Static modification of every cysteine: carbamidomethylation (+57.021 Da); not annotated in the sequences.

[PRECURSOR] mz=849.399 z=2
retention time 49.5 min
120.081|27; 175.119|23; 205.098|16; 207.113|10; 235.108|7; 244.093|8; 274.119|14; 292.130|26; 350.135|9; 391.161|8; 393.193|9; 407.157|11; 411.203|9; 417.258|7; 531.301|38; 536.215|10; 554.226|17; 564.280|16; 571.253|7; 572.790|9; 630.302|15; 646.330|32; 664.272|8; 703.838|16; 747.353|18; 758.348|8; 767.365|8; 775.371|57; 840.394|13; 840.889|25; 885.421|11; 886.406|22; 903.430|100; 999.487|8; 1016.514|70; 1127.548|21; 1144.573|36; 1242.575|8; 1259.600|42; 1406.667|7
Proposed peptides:
  FGSFDQLQEDNNKR (high)
Modifications: none; Chemical formula: C72H108N22O26; Monoisotopic mass: 1696.7805 Da; Matched intensity: 96%; Cleavages seen: 11 of 13; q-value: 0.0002; Protein: Endopeptidase PepO (pepO, D8DYM9); Location: 54-67; Observed mass: 1696.783 Da; Residues the ladder does not order: F1-G2, N12-K13
Peak annotations: 120.081 (immonium F), 175.119 (y1), 205.098 (b2), 207.113 (SF-28 internal), 235.108 (SF internal), 244.093 (DQ internal), 274.119 (b3-18), 292.130 (b3), 350.135 (SFD internal), 391.161 (FDQ internal), 407.157 (GSFD internal), 417.258 (y3), 531.301 (y4), 536.215 (b5-18), 554.226 (b5), 564.280 (y9-17(2+)), 572.790 (y9(2+)), 630.302 (y10(2+)), 646.330 (y5), 664.272 (b6-18), 703.838 (y11(2+)), 747.353 (y12(2+)), 758.348 (y6-17), 775.371 (y6), 840.394 (prec-18(2+)), 840.889 (prec-17(2+)), 885.421 (y7-18), 886.406 (y7-17), 903.430 (y7), 999.487 (y8-17), 1016.514 (y8), 1127.548 (y9-17), 1144.573 (y9), 1242.575 (y10-17), 1259.600 (y10), 1406.667 (y11)

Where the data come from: The sample under study is from Segatella baroniae B14. Protease for the digest: trypsin. Measured on Q Exactive HF (HCD).